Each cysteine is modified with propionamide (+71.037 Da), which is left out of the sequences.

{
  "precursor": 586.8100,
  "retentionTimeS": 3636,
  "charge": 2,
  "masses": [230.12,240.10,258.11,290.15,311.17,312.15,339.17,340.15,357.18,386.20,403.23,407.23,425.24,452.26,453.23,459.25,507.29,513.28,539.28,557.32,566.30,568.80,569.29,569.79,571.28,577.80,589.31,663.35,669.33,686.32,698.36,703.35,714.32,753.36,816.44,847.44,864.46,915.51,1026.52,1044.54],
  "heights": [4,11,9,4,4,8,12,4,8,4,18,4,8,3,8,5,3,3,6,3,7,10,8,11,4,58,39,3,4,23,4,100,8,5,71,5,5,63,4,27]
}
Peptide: QEVINWLDR (99%)
Monoisotopic mass: 1171.5986 Da; Mass error: +5.9 ppm; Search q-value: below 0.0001; Source protein: Heat shock-related 70 kDa protein 2 (HSPA2, P54652); Protein positions: 578-586; Cleavage: one end was not made by the enzyme
Assignments: 240.10 = b2-H2O, 258.11 = b2, 290.15 = y2, 339.17 = b3-H2O, 340.15 = b3-NH3, 357.18 = b3, 386.20 = y3-NH3, 403.23 = y3, 452.26 = b4-H2O, 453.23 = b4-NH3, 513.28 = int. VINW, 566.30 = b5-H2O, 577.80 = parent-H2O++, 589.31 = y4, 686.32 = y5-NH3, 703.35 = y5, 753.36 = b6-NH3, 816.44 = y6, 915.51 = y7, 1044.54 = y8

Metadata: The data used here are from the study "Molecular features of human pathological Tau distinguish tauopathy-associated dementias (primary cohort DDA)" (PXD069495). The material is from Homo sapiens. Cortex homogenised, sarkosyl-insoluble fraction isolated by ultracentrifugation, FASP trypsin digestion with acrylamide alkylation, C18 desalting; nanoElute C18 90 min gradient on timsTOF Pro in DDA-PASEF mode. Sample details: material: cerebral cortex; clinical group: Alzheimer disease; extract: sarkosyl-insoluble fraction. Protein cleavage by trypsin. The data come from timsTOF Pro.